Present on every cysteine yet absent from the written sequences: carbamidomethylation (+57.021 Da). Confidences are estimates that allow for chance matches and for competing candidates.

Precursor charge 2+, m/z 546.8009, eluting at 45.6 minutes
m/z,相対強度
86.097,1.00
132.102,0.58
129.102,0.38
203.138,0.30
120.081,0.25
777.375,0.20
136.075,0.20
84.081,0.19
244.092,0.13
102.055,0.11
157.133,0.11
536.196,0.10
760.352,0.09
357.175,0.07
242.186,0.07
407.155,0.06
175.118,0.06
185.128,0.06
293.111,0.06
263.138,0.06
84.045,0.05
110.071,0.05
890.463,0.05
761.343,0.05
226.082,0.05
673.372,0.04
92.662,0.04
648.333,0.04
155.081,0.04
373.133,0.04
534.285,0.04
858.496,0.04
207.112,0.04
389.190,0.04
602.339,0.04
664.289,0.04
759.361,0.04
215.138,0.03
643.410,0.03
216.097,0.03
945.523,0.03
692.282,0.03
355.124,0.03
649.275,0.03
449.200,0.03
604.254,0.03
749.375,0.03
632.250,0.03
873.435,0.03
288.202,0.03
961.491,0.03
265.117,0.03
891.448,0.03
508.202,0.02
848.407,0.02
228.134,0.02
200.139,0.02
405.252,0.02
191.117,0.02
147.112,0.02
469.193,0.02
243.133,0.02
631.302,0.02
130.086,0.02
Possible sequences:
1. LKYENELAL (secure)
Chemical formula: C50H81N11O16 | Mass error: +0.9 ppm | Explained intensity: 69% | Bonds covered: 7 of 8 | Precursor neutral mass: 1091.587 Da | Order not fixed by the main ion series: L1-K2
Marked peaks:
132.102 y1
203.138 y2
242.186 b2
405.252 b3
534.285 b4
648.333 b5
777.375 b6
389.190 b6++
890.463 b7
961.491 b8
185.128 y2-H2O
631.302 b5-NH3
759.361 b6-H2O
760.352 b6-NH3
873.435 b7-NH3
749.375 a6
215.138 int(EL-CO)
216.097 int(EN-CO)
226.082 int(EN-H2O)
243.133 int(EL)
244.092 int(EN)
265.117 int(YE-CO)
293.111 int(YE)
355.124 int(ENE-H2O)
357.175 int(NEL)
373.133 int(ENE)
407.155 int(YEN)
536.196 int(YENE)
84.045 immonium E-H2O
84.081 immonium K-NH3
86.097 immonium L/I
102.055 immonium E
136.075 immonium Y

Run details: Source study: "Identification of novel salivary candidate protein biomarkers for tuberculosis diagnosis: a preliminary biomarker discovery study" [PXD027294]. The sample comes from Homo sapiens. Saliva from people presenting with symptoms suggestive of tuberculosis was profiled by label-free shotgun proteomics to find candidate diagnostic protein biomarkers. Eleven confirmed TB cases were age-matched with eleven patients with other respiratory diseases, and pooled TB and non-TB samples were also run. Experimental condition: material: saliva. Digestion: trypsin. The measurements used Q Exactive as the mass spectrometer and HCD for fragmentation.